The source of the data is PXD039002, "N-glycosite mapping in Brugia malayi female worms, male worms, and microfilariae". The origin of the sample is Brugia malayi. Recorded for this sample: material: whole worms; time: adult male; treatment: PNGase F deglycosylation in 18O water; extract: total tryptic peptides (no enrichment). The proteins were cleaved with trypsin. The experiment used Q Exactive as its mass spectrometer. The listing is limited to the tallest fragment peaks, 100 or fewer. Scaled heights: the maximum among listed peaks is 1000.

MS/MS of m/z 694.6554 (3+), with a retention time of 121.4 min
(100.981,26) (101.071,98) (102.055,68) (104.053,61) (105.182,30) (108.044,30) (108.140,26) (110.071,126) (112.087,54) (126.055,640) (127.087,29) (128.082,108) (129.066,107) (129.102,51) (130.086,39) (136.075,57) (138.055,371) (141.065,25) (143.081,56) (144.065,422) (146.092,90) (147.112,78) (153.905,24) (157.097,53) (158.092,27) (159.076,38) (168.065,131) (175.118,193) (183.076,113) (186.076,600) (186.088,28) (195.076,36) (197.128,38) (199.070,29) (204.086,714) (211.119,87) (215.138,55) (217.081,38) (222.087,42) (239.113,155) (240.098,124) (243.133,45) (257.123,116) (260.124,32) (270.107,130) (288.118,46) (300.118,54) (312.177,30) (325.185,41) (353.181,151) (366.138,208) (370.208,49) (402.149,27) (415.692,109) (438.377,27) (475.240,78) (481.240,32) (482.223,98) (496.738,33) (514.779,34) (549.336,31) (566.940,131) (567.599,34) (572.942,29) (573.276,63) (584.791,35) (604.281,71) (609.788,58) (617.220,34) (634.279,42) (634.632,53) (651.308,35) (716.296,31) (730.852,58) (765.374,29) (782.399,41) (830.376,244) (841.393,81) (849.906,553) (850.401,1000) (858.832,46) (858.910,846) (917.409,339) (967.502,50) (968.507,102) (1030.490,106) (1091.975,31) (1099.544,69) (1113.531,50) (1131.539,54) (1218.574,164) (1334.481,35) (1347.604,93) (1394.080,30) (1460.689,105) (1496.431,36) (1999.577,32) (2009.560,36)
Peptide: QQLESTISPEEYHR with O-linked sugar of composition HexNAc1Hex1 (+365.132 Da) (unlocalised) (confidence 90%)
Observed mass: 2080.944 Da
Assignments:
  858.910 Y0^2+
  204.086 ox HexNAc
  186.076 ox HexNAc-H2O
  144.065 ox HexNAc fragment
  138.055 ox HexNAc fragment
  917.409 y7
  830.376 y6
  366.138 ox HexHexNAc
  175.118 y1
  1218.574 y10
  239.113 b2-H2O
  353.181 b3-NH3
  168.065 ox HexNAc-2H2O
  110.071 imm H
  240.098 b2-NH3
  257.123 b2
  415.692 y6^2+
  1030.490 y8
  1460.689 y12
  101.071 a1
  482.223 b4-NH3
  1347.604 y11
  475.240 y3
  604.281 y4
  102.055 imm E
  730.852 y12^2+
  609.788 y10^2+
  136.075 imm Y
  215.138 int(TI)
  112.087 imm R-NH3
  1131.539 y9
  1113.531 b10
  370.208 b3
  243.133 int(LE)
  782.399 b7-H2O
  197.128 int(TI-H2O)
  217.081 int(ES)
  481.240 b4-H2O
  716.296 y5-NH3
  312.177 y2
  572.942 Y0^3+
  199.070 int(ES-H2O)
  158.092 y1-NH3